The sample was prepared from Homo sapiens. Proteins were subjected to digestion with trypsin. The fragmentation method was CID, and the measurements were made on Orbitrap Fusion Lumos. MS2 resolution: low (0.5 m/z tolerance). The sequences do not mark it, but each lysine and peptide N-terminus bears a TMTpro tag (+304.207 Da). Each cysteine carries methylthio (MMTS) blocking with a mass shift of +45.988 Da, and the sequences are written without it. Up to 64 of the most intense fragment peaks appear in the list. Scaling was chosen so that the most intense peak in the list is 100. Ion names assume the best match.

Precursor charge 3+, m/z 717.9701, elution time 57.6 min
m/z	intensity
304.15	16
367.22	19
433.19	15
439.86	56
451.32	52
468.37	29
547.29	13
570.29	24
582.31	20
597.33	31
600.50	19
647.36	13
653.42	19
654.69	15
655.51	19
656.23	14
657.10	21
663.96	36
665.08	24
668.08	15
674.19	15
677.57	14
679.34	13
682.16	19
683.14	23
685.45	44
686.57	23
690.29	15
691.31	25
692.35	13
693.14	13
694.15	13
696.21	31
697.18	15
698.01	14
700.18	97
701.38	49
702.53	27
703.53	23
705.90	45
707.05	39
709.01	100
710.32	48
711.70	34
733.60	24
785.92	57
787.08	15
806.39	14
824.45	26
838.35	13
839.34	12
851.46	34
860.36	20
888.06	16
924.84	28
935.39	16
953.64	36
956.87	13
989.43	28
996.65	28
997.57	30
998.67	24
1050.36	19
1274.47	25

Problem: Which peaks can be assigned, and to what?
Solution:
304.15	y2 +ER
433.19	y3 +E
570.29	y4 +H
367.22	y5 2+ +Y
935.39	y7 +SD
468.37	y7 2+
1050.36	y8 +D
597.33	b2 +EY
824.45	b4 +IN
953.64	b5 +E
924.84	b12 2+
989.43	b13 2+ +E
806.39	b4-H2O
600.50	y9 2+ or b7-H2O 2+
710.32	b3 or b9 2+

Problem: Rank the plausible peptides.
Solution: EYINECDSDYHEER (0.99)

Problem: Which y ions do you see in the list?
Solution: y2, y3, y4, y5, y7 and y8.

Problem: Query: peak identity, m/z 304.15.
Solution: m/z 304.15 represents y2, namely the last 2 residues (ER), charge 1+.